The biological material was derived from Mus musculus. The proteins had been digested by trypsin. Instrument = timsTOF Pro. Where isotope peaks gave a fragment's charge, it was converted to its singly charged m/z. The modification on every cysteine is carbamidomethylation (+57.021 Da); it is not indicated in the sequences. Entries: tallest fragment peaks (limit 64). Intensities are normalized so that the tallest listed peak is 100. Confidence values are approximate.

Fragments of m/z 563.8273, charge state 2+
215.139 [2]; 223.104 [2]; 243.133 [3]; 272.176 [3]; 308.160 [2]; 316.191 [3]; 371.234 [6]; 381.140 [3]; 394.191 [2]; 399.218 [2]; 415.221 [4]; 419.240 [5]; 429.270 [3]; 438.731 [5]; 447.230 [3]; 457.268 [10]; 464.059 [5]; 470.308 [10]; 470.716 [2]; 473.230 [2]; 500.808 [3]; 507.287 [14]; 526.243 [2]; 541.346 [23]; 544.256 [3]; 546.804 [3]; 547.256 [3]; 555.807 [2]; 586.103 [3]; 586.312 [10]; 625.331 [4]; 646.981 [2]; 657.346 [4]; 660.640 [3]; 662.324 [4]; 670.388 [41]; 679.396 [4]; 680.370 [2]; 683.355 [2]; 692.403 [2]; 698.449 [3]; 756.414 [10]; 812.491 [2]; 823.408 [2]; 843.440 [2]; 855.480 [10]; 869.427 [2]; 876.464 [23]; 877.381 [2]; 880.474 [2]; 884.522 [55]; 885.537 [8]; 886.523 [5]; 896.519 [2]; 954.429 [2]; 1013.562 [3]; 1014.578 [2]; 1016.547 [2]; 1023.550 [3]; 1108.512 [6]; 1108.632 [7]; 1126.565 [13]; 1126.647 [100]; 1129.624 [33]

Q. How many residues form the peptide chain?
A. Residues: 9.

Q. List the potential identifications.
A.
1) LEK(hib)EAVVPR (prob. 90%)

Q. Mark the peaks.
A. y2 272.176; y3 371.234; y4 470.308; y5 541.346; y6 670.388; y7 884.522; y8 1013.562; y8²⁺ 507.287; b2 243.133; b3 457.268; b4 586.312; b5 657.346; b6 756.414; b7 855.480; b7-H2O²⁺ 419.240; a2 215.139; a3 429.270; prec 1126.647; int(K(hib)EA) 415.221

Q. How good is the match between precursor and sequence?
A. By calculation the m/z is 563.8270, which means an error of +0.6 ppm.

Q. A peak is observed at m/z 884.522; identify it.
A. The m/z 884.522 peak is y7, meaning the last 7 residues (KEAVVPR), charge 1+.

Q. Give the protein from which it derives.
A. Golgin subfamily A member 2 (Golga2, Q921M4), residues 776 to 784.

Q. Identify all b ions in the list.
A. b2, b3, b4, b5, b6 and b7.